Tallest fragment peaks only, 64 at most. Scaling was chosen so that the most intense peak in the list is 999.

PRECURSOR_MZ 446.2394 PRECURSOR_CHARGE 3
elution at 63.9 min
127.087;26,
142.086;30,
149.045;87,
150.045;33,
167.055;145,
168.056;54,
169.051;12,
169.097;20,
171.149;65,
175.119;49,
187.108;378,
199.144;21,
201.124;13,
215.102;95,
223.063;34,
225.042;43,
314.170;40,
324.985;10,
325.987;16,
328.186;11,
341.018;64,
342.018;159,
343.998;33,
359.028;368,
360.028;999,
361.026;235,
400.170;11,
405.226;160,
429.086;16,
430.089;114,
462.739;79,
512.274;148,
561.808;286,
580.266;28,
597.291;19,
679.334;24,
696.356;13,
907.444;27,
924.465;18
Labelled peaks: y1 (175.119); a2 (187.108); b2 (215.102); b3 (314.170); internal VDL (328.186); y6(2+) (405.226); y7(2+) (462.739); y8(2+) (512.274); y9(2+) (561.808); y4-NH3 (580.266); y4 (597.291); y5-NH3 (679.334); y5 (696.356); y7-NH3 (907.444); y7 (924.465)
Suggested sequence: DVVVDLVCYRR
Confidence: high
Modified residues: none | Elemental formula: C58H97N17O17S | Calculated monoisotopic mass: 1335.6969 Da | Precursor error: -0.4 ppm | Intensity explained: 35% | Bond coverage: 7 of 10 | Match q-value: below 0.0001 | Measured neutral mass: 1335.696 Da

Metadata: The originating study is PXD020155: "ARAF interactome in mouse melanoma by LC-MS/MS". Sampled organism(s): Mus musculus. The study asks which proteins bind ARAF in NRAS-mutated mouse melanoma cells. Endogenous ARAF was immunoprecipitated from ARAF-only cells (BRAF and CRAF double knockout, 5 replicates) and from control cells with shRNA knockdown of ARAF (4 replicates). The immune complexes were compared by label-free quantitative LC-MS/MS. The sample: strain: NRAS-mutated mouse melanoma cells; material: cultured melanoma cells; medium: HAM F-12 with 10% fetal bovine serum; extract: anti-ARAF immunoprecipitation, on-bead tryptic digest. Digestion of the proteins employed trypsin. Instrument and fragmentation method: Q Exactive HF-X, HCD.